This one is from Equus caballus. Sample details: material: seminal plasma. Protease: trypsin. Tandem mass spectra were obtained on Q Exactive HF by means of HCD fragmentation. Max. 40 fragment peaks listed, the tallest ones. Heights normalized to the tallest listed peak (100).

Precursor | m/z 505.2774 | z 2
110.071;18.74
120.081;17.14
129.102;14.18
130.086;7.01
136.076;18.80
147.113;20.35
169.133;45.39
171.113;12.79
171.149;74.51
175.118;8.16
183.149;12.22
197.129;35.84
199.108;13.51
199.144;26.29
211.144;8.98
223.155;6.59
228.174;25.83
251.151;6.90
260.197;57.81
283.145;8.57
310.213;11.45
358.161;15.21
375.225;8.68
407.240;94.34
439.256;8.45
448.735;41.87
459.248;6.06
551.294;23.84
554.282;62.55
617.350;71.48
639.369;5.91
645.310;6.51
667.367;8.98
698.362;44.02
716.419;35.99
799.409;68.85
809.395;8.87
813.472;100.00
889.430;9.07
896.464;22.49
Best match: LPTFTQFR
Estimated probability: 0.99
Other contenders: none
PTMs: none | Chemical formula: C48H72N12O12 | Monoisotopic mass: 1008.5393 Da | Precursor mass error: +1.0 ppm | Share of listed intensity explained: 23% | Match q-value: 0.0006 | Protein match: N(4)-(Beta-N-acetylglucosaminyl)-L-asparaginase (AGA, A0A5F5PLI4) | Location: 320-327 | Organism: Equus caballus | Neutral mass: 1008.540 Da | Stretches of unproven order: T5-F7
Ions assigned: y6 799.409, y5 698.362, y7++ 448.735, y4 551.294, y7 896.464, immonium F 120.081, a2 183.149, b2 211.144, y1 175.118